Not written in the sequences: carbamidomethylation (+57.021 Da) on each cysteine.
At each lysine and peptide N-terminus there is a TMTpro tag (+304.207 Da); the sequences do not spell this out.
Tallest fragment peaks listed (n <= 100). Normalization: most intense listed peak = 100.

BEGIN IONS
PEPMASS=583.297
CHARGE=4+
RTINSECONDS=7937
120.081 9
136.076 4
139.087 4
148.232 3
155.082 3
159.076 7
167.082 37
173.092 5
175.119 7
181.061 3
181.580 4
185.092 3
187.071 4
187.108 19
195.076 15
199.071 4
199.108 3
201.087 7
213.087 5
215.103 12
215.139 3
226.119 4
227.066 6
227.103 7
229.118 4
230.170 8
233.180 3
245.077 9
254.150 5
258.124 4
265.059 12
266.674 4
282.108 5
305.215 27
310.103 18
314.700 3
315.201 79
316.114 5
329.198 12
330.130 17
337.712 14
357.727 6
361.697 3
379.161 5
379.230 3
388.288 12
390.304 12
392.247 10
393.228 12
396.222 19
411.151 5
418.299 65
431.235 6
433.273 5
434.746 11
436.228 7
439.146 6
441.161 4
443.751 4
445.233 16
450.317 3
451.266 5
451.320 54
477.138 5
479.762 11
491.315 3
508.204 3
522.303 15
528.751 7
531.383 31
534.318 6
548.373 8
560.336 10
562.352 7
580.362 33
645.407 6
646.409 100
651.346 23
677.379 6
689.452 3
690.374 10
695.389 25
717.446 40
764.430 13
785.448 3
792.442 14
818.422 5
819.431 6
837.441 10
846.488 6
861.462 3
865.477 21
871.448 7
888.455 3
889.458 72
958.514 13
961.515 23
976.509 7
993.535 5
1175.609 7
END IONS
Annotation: {"451.32": "y1 +K", "580.36": "y2 +E", "695.39": "y3 +D", "792.44": "y4 +P", "528.75": "y6^2+ +PS[Phospho]", "418.30": "b1 +L", "531.38": "b2 +L", "646.41": "b3 +D", "717.45": "b4 +A", "846.49": "b5 +E", "961.52": "b6 +D", "1175.61": "b8 +VD", "562.35": "y2-H2O", "677.38": "y3-H2O", "861.46": "y5-H3PO4", "431.24": "y5-H3PO4^2+", "958.51": "y6-H3PO4", "479.76": "y6-H3PO4^2+", "390.30": "a1", "689.45": "a4", "316.11": "int. DAE", "330.13": "int. DVD", "477.14": "int. PS[Phospho]PD", "305.22": "whole tag"}
Best hit: LLDAEDVDVPS[Phospho]PDEK (confidence 99%)
Mods: phosphorylation on S11; Elemental formula: C86[13C]14H163N18[15N]4O38P; Calculated monoisotopic mass: 2329.1587 Da; Intensity explained: 42%; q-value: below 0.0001; Taxon: Homo sapiens; Neutral mass: 2329.159 Da; Order not fixed by the main ion series: V7-D8, P10-S11

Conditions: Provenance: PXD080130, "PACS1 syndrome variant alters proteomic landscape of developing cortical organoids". Origin (species): Homo sapiens. Sample conditions: material: cortical organoids. Protease used: trypsin. The spectra come from Orbitrap Fusion Lumos, and fragmentation was by HCD.